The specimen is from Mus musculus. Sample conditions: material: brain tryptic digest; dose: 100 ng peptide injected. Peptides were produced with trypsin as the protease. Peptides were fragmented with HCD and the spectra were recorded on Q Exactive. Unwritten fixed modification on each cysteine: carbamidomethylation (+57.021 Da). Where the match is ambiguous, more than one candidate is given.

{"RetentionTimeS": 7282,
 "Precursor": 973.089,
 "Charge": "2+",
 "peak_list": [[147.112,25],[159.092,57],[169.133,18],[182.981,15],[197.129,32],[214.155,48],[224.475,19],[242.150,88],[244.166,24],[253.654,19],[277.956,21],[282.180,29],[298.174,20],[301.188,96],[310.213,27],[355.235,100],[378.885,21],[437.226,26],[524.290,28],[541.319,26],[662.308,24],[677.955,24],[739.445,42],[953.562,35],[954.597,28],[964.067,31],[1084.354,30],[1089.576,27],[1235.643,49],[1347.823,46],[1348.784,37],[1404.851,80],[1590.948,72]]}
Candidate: QLLWGPALLITPVLEPGK (very likely)
Mods: none; Formula: C94H153N21O23; Theoretical neutral mass: 1944.1448 Da; Explained intensity: 71%; Backbone bonds with an ion: 8 of 17; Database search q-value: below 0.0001; Species: Mus musculus; Order not fixed by the main ion series: Q1-L2, P6-L9, I10-T11, P12-E15, P16-G17
Ion assignments:
y1	147.11
imm(W)	159.09
int(PV-28)	169.13
int(PV)	197.13
a2	214.16
b2	242.15
int(PAL)	282.18
int(TPV)	298.17
y3	301.19
int(PVL)	310.21
b3	355.24
b4-17	524.29
b4	541.32
y7	739.45
y9	953.56
parent-18^2	964.07
y13	1347.82
y14	1404.85
y15	1590.95